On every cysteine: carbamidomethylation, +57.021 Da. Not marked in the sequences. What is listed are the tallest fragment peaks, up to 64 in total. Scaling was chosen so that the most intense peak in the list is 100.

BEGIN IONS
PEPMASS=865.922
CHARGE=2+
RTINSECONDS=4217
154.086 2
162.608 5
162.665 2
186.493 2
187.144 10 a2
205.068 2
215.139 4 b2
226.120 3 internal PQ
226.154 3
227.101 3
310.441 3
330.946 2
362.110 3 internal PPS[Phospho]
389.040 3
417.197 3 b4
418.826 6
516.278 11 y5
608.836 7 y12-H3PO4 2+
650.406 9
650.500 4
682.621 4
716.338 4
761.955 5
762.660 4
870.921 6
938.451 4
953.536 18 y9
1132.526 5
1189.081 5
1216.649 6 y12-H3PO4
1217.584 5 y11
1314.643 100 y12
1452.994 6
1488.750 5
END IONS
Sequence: TLSDPPS[Phospho]PVLQGPQSK (confidence 90%)
Theoretical neutral mass: 1729.8288 Da; Share of listed intensity explained: 64%; Backbone bonds with an ion: 5 of 15; Residues whose order the peaks leave open: T1-L2, S3-D4, P6-S7, P8-Q11, G12-K16

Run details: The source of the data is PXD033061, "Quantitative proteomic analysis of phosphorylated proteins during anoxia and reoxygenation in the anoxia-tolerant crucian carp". The sample was obtained from Carassius carassius. The digestion used trypsin. Source instrument: Q Exactive.